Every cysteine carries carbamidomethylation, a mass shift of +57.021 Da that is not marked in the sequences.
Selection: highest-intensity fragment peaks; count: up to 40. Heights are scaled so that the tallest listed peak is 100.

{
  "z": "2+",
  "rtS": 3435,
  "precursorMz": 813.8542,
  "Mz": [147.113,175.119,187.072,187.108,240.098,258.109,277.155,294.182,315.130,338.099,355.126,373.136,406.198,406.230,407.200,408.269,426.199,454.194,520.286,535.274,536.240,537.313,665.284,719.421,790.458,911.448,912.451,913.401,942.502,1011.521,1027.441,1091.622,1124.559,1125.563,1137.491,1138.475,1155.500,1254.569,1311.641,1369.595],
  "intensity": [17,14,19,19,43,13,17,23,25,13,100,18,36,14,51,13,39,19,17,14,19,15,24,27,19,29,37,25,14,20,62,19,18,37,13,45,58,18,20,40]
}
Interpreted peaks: 147.113 (y1), 240.098 (b2-H2O), 258.109 (b2), 355.126 (b3-H2O), 373.136 (b3), 407.200 (y3), 454.194 (b4-H2O), 536.240 (y4), 665.284 (y5), 913.401 (y7), 1027.441 (y8), 1137.491 (y9-H2O), 1138.475 (y9-NH3), 1155.500 (y9), 1254.569 (y10), 1369.595 (y11)
First choice: EQDVQNTFEEMEK [0.99]
PTMs: none; Theoretical neutral mass: 1625.6879 Da; Matched intensity: 52%; Cleavages seen: 9 of 12; Taxon: Cricetulus griseus; Neutral mass: 1625.694 Da; Order taken from the database: E1-Q2, T7-F8, M11-E12
Further peaks fit a co-eluting peptide: ADQWNVNYVETSAK/2 at m/z 812.89, with 187.072 (b2), 315.130 (b3), 406.230 (y4), 535.274 (y5), 911.448 (y8), 1124.559 (y10)

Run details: Species: Cricetulus griseus. Sample details: strain: CHO-K1GS (non-antibody producing); material: cell pellet; medium: CD FortiCHO with 4 mM L-glutamine; treatment: cycloheximide before harvest; dose: 100 µg/ml for 5 min; time: 96 h (exponential phase). Protease: trypsin. Spectra were recorded on Orbitrap Eclipse using HCD fragmentation.